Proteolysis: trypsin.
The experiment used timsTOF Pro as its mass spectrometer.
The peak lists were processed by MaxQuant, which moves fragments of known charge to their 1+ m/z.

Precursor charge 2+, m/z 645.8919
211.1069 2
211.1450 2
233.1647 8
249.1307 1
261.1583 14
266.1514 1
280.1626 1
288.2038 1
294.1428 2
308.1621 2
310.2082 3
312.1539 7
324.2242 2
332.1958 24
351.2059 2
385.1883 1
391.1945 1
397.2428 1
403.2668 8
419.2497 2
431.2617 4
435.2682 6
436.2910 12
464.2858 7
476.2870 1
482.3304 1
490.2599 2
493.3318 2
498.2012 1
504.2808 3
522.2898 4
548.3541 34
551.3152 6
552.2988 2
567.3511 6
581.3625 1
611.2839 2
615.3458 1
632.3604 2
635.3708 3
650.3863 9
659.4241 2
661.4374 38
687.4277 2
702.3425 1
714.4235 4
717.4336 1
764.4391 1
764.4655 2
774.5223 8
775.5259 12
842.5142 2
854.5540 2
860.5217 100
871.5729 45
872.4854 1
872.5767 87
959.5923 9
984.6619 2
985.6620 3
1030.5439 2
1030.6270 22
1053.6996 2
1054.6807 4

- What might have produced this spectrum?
  FLAVPLVSLGFK
Conf.: high
Lower-ranked matches: -

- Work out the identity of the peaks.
  351.2059: y3 +GFK | 464.2858: y4 +L | 551.3152: y5 +S | 650.3863: y6 +V | 860.5217: y8 +PL | 959.5923: y9 +V | 1030.6270: y10 +A | 261.1583: b2 +FL | 332.1958: b3 +A | 431.2617: b4 +V | 842.5142: y8-H2O | 233.1647: a2 | 403.2668: a4 | 397.2428: internal PLVS | 567.3511: internal PLVSLG

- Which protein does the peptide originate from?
  NADH dehydrogenase [ubiquinone] 1 alpha subcomplex subunit 9, mitochondrial (Ndufa9, Q9DC69), residues 223 to 234.